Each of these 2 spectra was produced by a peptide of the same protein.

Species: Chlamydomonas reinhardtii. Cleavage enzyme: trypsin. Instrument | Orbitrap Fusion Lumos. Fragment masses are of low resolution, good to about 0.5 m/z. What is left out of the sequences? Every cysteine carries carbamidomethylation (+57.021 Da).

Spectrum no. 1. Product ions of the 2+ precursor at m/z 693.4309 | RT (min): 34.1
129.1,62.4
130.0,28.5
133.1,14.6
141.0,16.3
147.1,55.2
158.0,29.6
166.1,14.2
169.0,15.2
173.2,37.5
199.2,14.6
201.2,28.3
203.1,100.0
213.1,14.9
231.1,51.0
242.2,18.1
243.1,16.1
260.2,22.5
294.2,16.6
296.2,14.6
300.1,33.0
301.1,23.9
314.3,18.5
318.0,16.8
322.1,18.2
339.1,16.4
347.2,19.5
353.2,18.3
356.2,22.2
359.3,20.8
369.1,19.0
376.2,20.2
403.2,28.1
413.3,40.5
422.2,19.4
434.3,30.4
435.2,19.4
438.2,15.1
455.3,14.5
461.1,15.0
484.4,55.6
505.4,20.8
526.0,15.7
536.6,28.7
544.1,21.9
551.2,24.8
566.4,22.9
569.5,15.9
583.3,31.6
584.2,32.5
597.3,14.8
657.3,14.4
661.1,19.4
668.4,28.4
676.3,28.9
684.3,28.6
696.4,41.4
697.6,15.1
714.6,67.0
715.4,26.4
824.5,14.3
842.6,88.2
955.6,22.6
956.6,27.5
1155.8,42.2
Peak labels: a2 = 203.1, y8 = 842.6, y7 = 714.6, y1-H2O = 129.1, y1 = 147.1, b2 = 231.1, y11 = 1155.8, b4-H2O = 413.3, b3-H2O = 300.1, p-H2O++ = 684.3, a4 = 403.2, y7 13C = 715.4, y9 = 955.6, y2 = 260.2, y3 = 359.3, y2-H2O = 242.2, b2-H2O = 213.1, y6 = 657.3
Leading candidate: MVSIIKGQGLVIK (prob. 99%)

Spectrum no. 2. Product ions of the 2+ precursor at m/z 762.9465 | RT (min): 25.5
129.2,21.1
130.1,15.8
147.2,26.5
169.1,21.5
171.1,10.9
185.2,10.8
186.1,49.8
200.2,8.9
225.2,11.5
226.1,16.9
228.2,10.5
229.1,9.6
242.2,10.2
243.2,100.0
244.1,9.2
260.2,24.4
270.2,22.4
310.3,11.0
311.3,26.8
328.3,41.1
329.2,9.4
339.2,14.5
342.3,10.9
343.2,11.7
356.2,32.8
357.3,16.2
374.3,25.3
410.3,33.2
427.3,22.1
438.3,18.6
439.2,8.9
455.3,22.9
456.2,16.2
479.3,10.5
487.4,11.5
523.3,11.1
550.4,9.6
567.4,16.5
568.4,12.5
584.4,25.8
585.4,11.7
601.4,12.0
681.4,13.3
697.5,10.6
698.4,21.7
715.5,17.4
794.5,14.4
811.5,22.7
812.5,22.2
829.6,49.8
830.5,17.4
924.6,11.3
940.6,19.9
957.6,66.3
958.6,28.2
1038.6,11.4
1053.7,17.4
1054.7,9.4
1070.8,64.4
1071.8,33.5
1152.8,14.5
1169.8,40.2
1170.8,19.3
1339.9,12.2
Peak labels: b3 = 243.2, y8 = 957.6, y9 = 1070.8, y7 = 829.6, b2 = 186.1, a4 = 328.3, y10 = 1169.8, y9 13C = 1071.8, b4 = 356.2, y8 13C = 958.6, y1 = 147.2, y5-NH3 = 584.4, y3 = 374.3, y2 = 260.2, b5 = 455.3, a5 = 427.3, y6-NH3 = 698.4, b2-NH3 = 169.1, y1-H2O = 129.2, y10 13C = 1170.8, b5-NH3 = 438.3, y9-NH3 = 1053.7, y6 = 715.5, y7 13C = 830.5, b3-NH3 = 226.1, y10-NH3 = 1152.8, b4-NH3 = 339.2, b6 = 568.4, y12 = 1339.9, y5 = 601.4, y5-NH3 13C = 585.4, b3-H2O = 225.2, y4 = 487.4, b10 = 1038.6, b9 = 924.6, y6-H2O = 697.5, y8++ = 479.3, y2-H2O = 242.2, b6-H2O = 550.4, y9-NH3 13C = 1054.7
Leading candidate: GQGLVIKNNNLNLK (prob. 99%)

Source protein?
Small ribosomal subunit protein uS2c (rps2, A0A218N8X3).

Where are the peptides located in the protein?
MVSIIKGQGLVIK (628-640), GQGLVIKNNNLNLK (634-647).

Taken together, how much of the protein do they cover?
20 out of 910 residues (2%).